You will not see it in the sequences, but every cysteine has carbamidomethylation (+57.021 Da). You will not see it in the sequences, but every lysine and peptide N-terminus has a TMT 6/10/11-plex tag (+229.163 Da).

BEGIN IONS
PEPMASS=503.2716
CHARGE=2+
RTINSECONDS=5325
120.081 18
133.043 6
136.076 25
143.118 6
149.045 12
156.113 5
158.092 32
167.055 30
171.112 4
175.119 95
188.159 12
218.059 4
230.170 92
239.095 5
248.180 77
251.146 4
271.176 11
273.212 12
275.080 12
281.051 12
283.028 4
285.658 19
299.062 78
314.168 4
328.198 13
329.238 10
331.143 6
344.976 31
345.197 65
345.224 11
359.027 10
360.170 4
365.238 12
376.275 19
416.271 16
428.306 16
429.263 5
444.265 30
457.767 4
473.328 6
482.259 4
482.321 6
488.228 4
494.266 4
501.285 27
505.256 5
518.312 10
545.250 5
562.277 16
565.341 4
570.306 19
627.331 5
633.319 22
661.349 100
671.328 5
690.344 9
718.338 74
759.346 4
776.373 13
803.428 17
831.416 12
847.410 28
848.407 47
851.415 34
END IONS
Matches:
- DVGCGLR (confident)
Elemental formula: C38[13C]4H73N12[15N]O13S
Calculated monoisotopic mass: 1004.5276 Da
Precursor error: +1.0 ppm
Intensity explained: 50%
Cleavages seen: 6 of 6
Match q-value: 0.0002
Protein's organism: Homo sapiens
Identified fragments:
133.043: Imm-C(cam)
158.092: y(1)-NH3
175.119: y(1)
230.170: tag ion
271.176: y(2)-NH3
275.080: GCG internal
328.198: y(3)-NH3
331.143: CGL internal
345.197: b(1)
345.224: y(3)
416.271: a(2)
444.265: b(2)
488.228: y(4)-NH3
494.266: parent-H2O 2+
501.285: b(3)
505.256: y(4)
545.250: y(5)-NH3
562.277: y(5)
661.349: y(6)
690.344: a(5)
718.338: b(5)
803.428: a(6)
831.416: b(6)

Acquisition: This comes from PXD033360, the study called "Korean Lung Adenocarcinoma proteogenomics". The sample was taken from Homo sapiens. Recorded for this sample: material: lung tissue; clinical group: never-smoker lung adenocarcinoma without EGFR or ALK alteration; extract: tryptic peptides, high-pH reversed-phase fraction, global proteome; fraction: 4. Digested with trypsin. For these measurements the instrument was Q Exactive and fragmentation was done by HCD.